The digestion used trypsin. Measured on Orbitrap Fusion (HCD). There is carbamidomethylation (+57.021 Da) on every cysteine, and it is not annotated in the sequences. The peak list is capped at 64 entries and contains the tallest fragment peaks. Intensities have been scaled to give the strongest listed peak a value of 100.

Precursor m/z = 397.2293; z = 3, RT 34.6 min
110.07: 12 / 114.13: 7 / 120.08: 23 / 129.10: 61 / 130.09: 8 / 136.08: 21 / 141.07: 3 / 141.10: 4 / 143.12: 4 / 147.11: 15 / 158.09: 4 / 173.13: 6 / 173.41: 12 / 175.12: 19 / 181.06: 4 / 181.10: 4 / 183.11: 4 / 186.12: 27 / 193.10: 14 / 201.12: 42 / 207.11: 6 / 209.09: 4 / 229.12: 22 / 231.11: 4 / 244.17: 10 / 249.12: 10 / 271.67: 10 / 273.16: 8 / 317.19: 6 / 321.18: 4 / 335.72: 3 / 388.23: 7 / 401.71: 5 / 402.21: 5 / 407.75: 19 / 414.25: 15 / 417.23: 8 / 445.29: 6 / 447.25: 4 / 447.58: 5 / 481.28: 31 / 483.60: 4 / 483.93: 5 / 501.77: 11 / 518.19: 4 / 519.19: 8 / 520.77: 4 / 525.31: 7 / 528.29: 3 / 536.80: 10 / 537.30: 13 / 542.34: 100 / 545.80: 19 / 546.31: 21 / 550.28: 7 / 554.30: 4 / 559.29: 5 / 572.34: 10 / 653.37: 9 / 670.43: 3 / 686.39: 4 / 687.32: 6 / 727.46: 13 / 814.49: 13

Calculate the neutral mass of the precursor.
Mass (neutral) 1188.666 Da, computed as (m/z − 1.00728) × 3.

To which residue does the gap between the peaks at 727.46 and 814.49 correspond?
Gap of 87.03 observed, consistent with residue mass 87.03 for serine (S).

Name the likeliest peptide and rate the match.
VEFSGKPAARK
Est. probability: 0.99

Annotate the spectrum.
120.08 = Imm-F; 129.10 = y1-H2O; 130.09 = y1-NH3; 147.11 = y1; 186.12 = GK internal; 201.12 = a2; 229.12 = b2; 271.67 = y5(2+); 273.16 = SGK internal; 335.72 = y6(2+); 407.75 = y8(2+); 445.29 = y4; 481.28 = y9(2+); 525.31 = y5-NH3; 536.80 = y10-H2O(2+); 537.30 = y10-H2O(2+) 13C; 542.34 = y5; 545.80 = y10(2+); 546.31 = y10(2+) 13C; 670.43 = y6; 727.46 = y7; 814.49 = y8

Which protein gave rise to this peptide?
Non-POU domain-containing octamer-binding protein (NONO, Q15233), residues 193 to 203.

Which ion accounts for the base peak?
m/z: 542.34 | Ion: y5 | Description: the last 5 residues (PAARK), charge 1+

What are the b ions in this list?
b2.

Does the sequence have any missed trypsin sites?
Count: 1. Location: after R10.